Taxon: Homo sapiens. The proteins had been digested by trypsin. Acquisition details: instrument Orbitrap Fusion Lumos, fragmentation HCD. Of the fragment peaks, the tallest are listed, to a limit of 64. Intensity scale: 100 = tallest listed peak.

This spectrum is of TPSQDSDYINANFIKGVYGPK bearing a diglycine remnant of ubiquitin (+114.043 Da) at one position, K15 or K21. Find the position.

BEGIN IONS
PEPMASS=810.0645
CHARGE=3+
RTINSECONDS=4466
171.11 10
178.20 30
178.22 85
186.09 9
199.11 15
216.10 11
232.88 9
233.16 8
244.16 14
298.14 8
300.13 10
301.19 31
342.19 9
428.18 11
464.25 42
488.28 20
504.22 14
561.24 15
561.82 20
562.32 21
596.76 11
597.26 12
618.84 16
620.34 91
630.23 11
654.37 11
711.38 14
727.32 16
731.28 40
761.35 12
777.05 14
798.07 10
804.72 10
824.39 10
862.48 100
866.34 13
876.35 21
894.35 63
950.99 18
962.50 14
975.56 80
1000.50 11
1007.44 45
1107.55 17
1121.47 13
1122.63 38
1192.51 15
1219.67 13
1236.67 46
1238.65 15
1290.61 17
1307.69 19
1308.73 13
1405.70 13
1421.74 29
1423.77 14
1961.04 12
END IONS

K15 carries the modification: TPSQDSDYINANFIK[+114.0429]GVYGPK. Localization to K15 is in line with y3+ at 301.19, y4+ at 464.25 and y6+ at 620.34; localization to K21 is not.

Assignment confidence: very high, 98%
Annotated peaks:
171.11,a2+
186.09,NA internal
199.11,b2+
216.10,SQ internal
244.16,y2+
300.13,NAN internal
301.19,y3+
428.18,PSQD internal
464.25,y4+
488.28,y8++
561.82,y9++
618.84,y10++
620.34,y6+
630.23,PSQDSD internal
654.37,y11++
711.38,y12++
731.28,b7+
862.48,y7+
876.35,b8-H2O+
894.35,b8+
975.56,y8+
1007.44,b9+
1121.47,b10+
1122.63,y9+
1192.51,b11+
1219.67,y10-NH3+
1236.67,y10+
1307.69,y11+
1421.74,y12+